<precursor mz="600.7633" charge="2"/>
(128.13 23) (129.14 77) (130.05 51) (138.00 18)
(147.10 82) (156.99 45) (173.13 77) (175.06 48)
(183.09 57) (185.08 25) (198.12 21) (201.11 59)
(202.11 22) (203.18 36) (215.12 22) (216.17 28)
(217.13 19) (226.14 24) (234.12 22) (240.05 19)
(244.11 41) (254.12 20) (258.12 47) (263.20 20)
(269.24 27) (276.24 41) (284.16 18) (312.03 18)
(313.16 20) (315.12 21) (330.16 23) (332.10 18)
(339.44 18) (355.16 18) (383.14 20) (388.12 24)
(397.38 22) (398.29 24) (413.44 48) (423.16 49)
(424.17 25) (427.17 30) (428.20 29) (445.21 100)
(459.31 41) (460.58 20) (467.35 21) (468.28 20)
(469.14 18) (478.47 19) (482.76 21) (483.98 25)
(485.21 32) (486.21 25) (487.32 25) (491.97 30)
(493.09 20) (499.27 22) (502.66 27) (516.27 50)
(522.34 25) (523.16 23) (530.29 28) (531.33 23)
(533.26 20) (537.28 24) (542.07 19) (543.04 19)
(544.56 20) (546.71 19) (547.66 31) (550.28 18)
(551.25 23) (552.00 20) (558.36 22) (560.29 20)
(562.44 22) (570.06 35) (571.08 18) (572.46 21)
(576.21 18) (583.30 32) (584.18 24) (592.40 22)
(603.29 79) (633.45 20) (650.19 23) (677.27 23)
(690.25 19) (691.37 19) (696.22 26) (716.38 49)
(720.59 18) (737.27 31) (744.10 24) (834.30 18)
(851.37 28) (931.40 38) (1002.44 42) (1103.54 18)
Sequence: SDM[Oxidation]NSQVFEK
Confidence: near certain
Modifications: oxidation on M3
Chemical formula: C49H77N13O20S
Monoisotopic mass: 1199.5129 Da
Matched intensity: 18%
Protein match: Transport and Golgi organization protein 1 homolog (Mia3, Q8BI84)
Residues: 732-741
Taxon: Mus musculus
Precursor neutral mass: 1199.512 Da
Peaks accounted for:
| m/z | ion |
|---|---|
| 129.14 | y1-18 |
| 147.10 | y1 |
| 175.06 | a2 |
| 185.08 | b2-18 |
| 203.18 | b2 |
| 276.24 | y2 |
| 332.10 | b3-18 |
| 423.16 | y3 |
| 522.34 | y4 |
| 533.26 | b5-18 |
| 551.25 | b5 |
| 650.19 | y5 |
| 737.27 | y6 |
| 851.37 | y7 |

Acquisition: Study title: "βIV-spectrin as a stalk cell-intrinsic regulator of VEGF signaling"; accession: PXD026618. In terms of species, the sample is from Mus musculus. Conditions of this sample: material: endothelial cells. Which instrument? Orbitrap Fusion Lumos. Fragment tolerance: 0.5 m/z.